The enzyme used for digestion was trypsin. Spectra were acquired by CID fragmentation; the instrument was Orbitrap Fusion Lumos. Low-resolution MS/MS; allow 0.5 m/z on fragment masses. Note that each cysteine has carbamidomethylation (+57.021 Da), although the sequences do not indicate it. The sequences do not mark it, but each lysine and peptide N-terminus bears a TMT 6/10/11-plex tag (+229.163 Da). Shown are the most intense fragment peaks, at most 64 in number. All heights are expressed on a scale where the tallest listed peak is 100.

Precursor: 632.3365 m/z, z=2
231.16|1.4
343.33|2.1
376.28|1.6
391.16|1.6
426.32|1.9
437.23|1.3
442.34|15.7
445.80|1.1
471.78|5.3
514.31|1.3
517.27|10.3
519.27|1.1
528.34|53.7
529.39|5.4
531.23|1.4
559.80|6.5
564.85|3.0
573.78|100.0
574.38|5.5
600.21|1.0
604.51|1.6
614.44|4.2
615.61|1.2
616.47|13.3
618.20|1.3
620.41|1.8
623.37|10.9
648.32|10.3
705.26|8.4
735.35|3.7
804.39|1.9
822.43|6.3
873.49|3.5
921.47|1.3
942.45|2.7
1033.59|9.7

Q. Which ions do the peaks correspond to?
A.
m/z 231.16: y2 +IV
m/z 648.32: y5 +PCC
m/z 735.35: y6 +S
m/z 822.43: y7 +S
m/z 343.33: b1 +L
m/z 442.34: b2 +V
m/z 529.39: b3 +S
m/z 616.47: b4 +S
m/z 873.49: b6 +PC
m/z 1033.59: b7 +C
m/z 804.39: y7-H2O
m/z 623.37: parent-H2O^2

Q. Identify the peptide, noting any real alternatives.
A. LVSSPCCIV [99%]